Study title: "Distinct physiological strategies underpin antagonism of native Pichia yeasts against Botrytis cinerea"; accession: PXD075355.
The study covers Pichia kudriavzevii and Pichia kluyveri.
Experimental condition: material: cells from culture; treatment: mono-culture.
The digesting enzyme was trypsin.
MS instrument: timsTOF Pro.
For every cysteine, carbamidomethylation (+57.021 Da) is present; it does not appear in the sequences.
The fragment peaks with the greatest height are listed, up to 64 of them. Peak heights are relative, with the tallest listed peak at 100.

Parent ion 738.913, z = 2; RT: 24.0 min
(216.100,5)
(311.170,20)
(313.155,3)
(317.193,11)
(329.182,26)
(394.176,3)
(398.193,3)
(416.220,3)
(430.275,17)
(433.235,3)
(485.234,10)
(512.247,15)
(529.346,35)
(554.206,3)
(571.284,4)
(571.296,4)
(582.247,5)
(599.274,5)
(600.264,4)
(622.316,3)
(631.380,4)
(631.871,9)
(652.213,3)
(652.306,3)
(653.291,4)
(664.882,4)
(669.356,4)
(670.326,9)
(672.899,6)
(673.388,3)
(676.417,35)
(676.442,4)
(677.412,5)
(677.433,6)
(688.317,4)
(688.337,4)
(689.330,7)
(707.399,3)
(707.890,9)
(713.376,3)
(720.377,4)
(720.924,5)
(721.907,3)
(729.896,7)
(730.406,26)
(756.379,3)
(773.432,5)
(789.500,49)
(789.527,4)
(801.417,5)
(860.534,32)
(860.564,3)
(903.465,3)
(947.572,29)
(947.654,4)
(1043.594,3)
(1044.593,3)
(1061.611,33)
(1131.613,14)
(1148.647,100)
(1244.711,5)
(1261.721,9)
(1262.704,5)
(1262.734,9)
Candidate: NTISNSALFVIAAR
Confidence in the match: very strong, 99%
Alternatives: -
Modifications: none
Formula: C65H109N19O20
Calculated mass: 1475.8096 Da
Precursor neutral mass: 1475.811 Da
Identified fragments:
1148.65  y(11)
789.50  y(7)
529.35  y(5)
676.42  y(6)
1061.61  y(10)
860.53  y(8)
947.57  y(9)
329.18  b(3)
730.41  p-NH3²⁺
311.17  b(3)-H2O
430.28  y(4)
512.25  b(5)-H2O
1131.61  y(11)-NH3
317.19  y(3)
670.33  b(7)-H2O
1262.73  y(12) iso1
1261.72  y(12)
729.90  p-H2O²⁺
672.90  y(13)-H2O²⁺
1244.71  y(12)-NH3
599.27  b(6)-H2O
216.10  b(2)
801.42  b(8)
688.32  b(7)
600.26  b(6)-NH3
416.22  b(4)
1044.59  y(10)-NH3
1043.59  y(10)-H2O
673.39  y(13)-NH3²⁺